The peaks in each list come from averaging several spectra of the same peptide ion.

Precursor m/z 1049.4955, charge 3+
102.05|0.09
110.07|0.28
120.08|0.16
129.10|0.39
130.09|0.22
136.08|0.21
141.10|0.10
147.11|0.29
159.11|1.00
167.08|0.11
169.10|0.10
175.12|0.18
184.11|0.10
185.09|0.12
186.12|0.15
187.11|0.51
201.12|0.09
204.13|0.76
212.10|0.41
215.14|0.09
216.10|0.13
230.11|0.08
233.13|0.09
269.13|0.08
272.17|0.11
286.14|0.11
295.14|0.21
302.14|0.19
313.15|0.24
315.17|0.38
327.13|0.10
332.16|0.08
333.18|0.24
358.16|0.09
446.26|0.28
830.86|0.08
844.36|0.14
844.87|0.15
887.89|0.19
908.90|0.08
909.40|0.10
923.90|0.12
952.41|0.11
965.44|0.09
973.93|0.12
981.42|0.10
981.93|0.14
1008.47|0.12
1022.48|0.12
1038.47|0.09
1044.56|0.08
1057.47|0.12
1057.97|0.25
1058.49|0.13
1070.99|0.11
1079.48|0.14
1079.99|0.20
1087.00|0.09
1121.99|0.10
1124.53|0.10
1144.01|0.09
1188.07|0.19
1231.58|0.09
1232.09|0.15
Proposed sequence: SVDPNTASPYASYLQYGHIAGIDEILEGK, carrying a potassium ion in place of a proton (+37.956 Da) at an undetermined site
Posterior probability: 90%
Protein: Periplasmic oligopeptide-binding protein OppA (oppA, P23843); Residues: 126-154; Taxon: Escherichia coli
Fragment matches: immonium E 102.05, immonium H 110.07, y(1)-H2O 129.10, y(1)-NH3 130.09, immonium Y 136.08, y(1) 147.11, a(2) 159.11, int. SP-H2O 167.08, b(2)-H2O 169.10, int. PN-CO 184.11, int. SP 185.09, y(2)-H2O 186.12, b(2) 187.11, y(2) 204.13, int. PN 212.10, int. NT 216.10, int. PNT-H2O 295.14, b(3) 302.14, int. PNT 313.15, y(3)-H2O 315.17, int. DPN 327.13, int. PYA 332.16, y(3) 333.18, int. YGH 358.16, y(4) 446.26, y(21)++ 1188.07, y(22)++ 1231.58, y(22)++ iso1 1232.09

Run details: organism=Escherichia coli. Fragmentation mode: HCD.